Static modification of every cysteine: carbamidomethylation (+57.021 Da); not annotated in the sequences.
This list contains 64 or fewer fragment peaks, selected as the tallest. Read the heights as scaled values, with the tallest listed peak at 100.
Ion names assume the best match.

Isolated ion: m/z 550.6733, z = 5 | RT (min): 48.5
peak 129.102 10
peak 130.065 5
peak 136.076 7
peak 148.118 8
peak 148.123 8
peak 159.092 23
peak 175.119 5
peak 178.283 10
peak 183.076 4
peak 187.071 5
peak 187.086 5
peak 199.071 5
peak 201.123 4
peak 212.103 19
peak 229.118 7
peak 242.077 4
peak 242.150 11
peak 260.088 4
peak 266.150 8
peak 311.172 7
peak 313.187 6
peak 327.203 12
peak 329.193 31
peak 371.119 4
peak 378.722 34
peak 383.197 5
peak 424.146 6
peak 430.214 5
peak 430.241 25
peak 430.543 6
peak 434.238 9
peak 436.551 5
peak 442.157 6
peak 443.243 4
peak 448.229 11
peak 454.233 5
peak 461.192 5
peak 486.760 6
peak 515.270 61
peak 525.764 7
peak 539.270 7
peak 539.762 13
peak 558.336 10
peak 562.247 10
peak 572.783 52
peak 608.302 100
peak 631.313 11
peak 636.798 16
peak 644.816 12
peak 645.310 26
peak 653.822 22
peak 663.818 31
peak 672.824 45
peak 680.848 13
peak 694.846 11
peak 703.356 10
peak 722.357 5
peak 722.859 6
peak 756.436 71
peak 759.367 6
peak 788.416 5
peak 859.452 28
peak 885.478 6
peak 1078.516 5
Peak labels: 175.119 y_1 +R, 329.193 y_3 +PG, 430.241 y_4 +T, 558.336 y_5 +K, 756.436 y_7 +PT, 378.722 y_7²⁺, 885.478 y_8 +E, 443.243 y_8²⁺, 486.760 y_9²⁺ +S, 515.270 y_10²⁺ +G, 572.783 y_11²⁺ +D, 608.302 y_12²⁺ +A, 672.824 y_13²⁺ +E, 722.357 y_14²⁺ +V, 653.822 b_11²⁺, 703.356 b_12²⁺ +V, 434.238 y_8-H2O²⁺, 663.818 y_13-H2O²⁺, 1078.516 b_9-NH3, 539.270 b_9-H2O²⁺, 539.762 b_9-NH3²⁺, 644.816 b_11-H2O²⁺, 645.310 b_11-NH3²⁺, 694.846 b_12-NH3²⁺, 759.367 b_13-NH3²⁺, 187.071 internal AD, 201.123 internal DL-CO, 212.103 internal PN, 229.118 internal DL, 242.077 internal DGS-H2O, 260.088 internal DGS, 311.172 internal PNV, 327.203 internal PTK, 159.092 immonium W, 722.859 y_14²⁺ M+1
Assignment: QGMHDLKVWPNVEADGSEPTKTPGR, confident, 99%
Modified residues: none
Chemical formula: C118H185N35O39S
Calculated mass: 2748.3290 Da
Intensity explained: 75%
Bonds covered: 12 of 24
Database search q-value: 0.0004
Species: Homo sapiens
Precursor neutral mass: 2748.330 Da
Residues the ladder does not order: Q1-N11, P19-T20, P23-G24

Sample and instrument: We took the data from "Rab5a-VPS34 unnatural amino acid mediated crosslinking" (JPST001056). Biological source: Homo sapiens. The study maps where GTP-bound Rab5a binds the human VPS34 lipid kinase complex II, using a Rab5a mutant carrying the crosslinking unnatural amino acid BrCO6K at position 84. Purified VPS34 alone or complex II was incubated with Rab5a-GTP-BrCO6K. The crosslinked gel band near 126 kDa from each reaction was analysed by LC-MS/MS to identify crosslinked residues. Sample conditions: material: SDS-PAGE gel band of crosslinked product (~126 kDa); treatment: crosslinking with Rab5a(Q79L)-GTP carrying BrCO6K at position 84; crosslinking partner: VPS34 complex II. Peptides were produced with trypsin as the protease. Data acquired on Orbitrap Fusion Lumos.